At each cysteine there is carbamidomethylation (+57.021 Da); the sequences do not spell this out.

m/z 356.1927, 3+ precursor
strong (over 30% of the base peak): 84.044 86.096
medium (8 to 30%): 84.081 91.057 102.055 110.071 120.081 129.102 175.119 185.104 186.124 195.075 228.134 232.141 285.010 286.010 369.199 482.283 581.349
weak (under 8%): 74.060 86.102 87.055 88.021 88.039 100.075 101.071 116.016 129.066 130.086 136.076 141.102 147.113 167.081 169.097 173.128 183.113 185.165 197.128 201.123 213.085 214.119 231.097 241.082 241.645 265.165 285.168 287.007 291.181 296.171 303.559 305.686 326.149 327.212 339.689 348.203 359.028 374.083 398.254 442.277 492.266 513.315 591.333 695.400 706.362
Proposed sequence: EEINVLHGR
Estimated confidence: confident
Other contenders: n/a
Molecular formula: C45H75N15O15 | Precursor error: -0.4 ppm | Backbone bonds with an ion: 6 of 8 | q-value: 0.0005 | From protein: Fibroleukin (FGL2, Q14314) | Organism: Homo sapiens | Residues whose order the peaks leave open: E1-I3
Marked peaks:
immonium L/I 86.096
immonium E-H2O 84.044
y4+ 482.283
y3+ 369.199
internal NV-CO 186.124
immonium H 110.071
internal IN 228.134
y1+ 175.119
y3++ 185.104
y5+ 581.349
a1+ 102.055
y2+ 232.141
y6+ 695.400
y4++ 241.645
internal NV 214.119
y5++ 291.181
b2-H2O+ 241.082
y6++ 348.203
immonium N 87.055
y6-NH3++ 339.689
a2+ 231.097

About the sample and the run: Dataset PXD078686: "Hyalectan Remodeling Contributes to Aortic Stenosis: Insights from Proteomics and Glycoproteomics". The sample is from Homo sapiens. Human aortic valve leaflets from heart transplant donors (controls) and from patients with calcific aortic valve disease, the latter split into noncalcified and calcified regions, were profiled by extracellular matrix proteomics to study hyalectan remodelling. This dataset holds the guanidine hydrochloride (core matrisome) extracts. Sample conditions: material: aortic valve leaflet; extract: 4 M guanidine hydrochloride extract (core matrisome), deglycosylated. Enzymatic digestion was performed using trypsin. Acquisition: HCD on Q Exactive HF.